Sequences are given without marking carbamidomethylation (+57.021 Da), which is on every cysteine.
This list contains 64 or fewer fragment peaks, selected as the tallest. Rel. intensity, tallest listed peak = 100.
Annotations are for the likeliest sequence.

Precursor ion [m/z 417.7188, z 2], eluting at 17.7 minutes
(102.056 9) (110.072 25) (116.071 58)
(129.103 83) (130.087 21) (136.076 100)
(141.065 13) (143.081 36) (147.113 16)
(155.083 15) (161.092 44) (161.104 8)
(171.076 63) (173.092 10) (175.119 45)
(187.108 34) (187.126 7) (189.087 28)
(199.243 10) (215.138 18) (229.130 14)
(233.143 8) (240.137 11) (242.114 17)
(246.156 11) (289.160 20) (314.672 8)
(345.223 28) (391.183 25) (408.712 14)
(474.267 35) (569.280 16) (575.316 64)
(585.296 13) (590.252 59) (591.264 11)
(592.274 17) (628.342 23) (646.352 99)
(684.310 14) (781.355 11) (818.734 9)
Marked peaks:
175.119	y1
246.156	y2
345.223	y3
474.267	y4
575.316	y5
646.352	y6
189.087	b2
229.130	y2-NH3
628.342	y6-H2O
314.672	y6-H2O^2+
171.076	b2-H2O
242.114	b3-H2O
161.092	a2
408.712	parent-H2O^2+
155.083	internal TA-H2O
173.092	internal TA
102.056	imm E
Putative peptide: STATEVAR
Reliability: 0.99
Chemical formula: C33H59N11O14
Theoretical neutral mass: 833.4243 Da
Backbone bonds with an ion: 6 of 7
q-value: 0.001
Source protein: G2 and S phase-expressed protein 1 (GTSE1, Q9NYZ3)
Protein positions: 622-629
Residues the ladder does not order: S1-T2

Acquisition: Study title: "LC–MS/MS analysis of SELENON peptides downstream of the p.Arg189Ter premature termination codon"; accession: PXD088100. The sample was obtained from Homo sapiens. Recorded for this sample: strain: HEK293; material: cultured cells; genotype: expressing wild-type SELENON (FLAG-tagged); treatment: sodium selenite; dose: 1 µM; extract: whole-cell lysate, gel-separated. The proteins underwent trypsin digestion. Mass spectrometer Q Exactive, fragmentation HCD.